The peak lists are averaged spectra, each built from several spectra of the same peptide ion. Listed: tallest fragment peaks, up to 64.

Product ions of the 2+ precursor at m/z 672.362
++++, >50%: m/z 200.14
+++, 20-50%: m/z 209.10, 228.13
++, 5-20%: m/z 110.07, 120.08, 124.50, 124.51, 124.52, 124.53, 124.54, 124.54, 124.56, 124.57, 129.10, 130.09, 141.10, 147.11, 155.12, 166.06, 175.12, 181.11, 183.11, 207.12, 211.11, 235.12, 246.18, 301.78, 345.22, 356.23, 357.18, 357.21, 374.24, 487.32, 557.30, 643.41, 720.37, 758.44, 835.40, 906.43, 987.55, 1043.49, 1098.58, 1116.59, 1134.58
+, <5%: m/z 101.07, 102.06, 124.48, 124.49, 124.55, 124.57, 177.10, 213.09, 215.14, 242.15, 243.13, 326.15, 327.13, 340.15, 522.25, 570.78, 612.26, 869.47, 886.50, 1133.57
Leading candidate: NIETQDGVIQVK (near certain)
Modified residues: none | Elemental formula: C57H98N16O21 | Backbone bonds with an ion: 9 of 11 | Source protein: Outer membrane usher protein FimD (fimD, P30130) | Position in protein: 501-512
Annotation: 101.07 (immonium Q); 102.06 (immonium E); 129.10 (y(1)-H2O); 130.09 (y(1)-NH3); 147.11 (y(1)); 200.14 (a(2)); 211.11 (b(2)-NH3); 215.14 (int(IE-CO)); 228.13 (b(2)); 242.15 (int(IQ)); 243.13 (int(IE)); 246.18 (y(2)); 340.15 (b(3)-NH3); 356.23 (y(3)-H2O); 357.18 (b(3)); 357.21 (y(3)-NH3); 374.24 (y(3)); 487.32 (y(4)); 643.41 (y(6)); 758.44 (y(7)); 869.47 (y(8)-NH3); 886.50 (y(8)); 987.55 (y(9)); 1116.59 (y(10))

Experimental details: Sample origin: Escherichia coli. Ions fragmented via HCD.